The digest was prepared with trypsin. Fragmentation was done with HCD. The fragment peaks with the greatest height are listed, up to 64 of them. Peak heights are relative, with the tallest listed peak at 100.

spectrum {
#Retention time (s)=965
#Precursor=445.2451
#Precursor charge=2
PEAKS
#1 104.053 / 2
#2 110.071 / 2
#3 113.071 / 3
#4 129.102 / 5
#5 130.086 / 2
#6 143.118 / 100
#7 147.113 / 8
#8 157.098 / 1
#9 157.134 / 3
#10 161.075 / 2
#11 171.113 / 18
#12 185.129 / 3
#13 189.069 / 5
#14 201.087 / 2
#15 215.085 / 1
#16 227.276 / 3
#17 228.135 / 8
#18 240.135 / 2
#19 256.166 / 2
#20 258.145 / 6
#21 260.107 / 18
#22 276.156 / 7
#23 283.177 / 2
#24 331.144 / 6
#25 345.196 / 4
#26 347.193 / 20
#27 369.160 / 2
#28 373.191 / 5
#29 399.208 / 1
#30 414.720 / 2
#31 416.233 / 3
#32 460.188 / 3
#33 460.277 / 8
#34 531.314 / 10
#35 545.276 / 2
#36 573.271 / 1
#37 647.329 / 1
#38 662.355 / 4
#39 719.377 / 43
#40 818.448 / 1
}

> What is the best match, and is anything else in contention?
AVGMAIAEK, probability 99%

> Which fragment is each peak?
mz,ion
143.12,a2
719.38,y7
347.19,y3
171.11,b2
260.11,int GMA
531.31,y5
147.11,y1
460.28,y4
228.14,b3
276.16,y2
258.15,y2-H2O
373.19,int GMAI
189.07,int GM
129.10,y1-H2O
662.36,y6
157.13,int AI-CO
185.13,int AI
201.09,int AE
256.17,int AIA
161.08,int GM-CO
130.09,y1-NH3
104.05,Imm-M
818.45,y8
157.10,int VG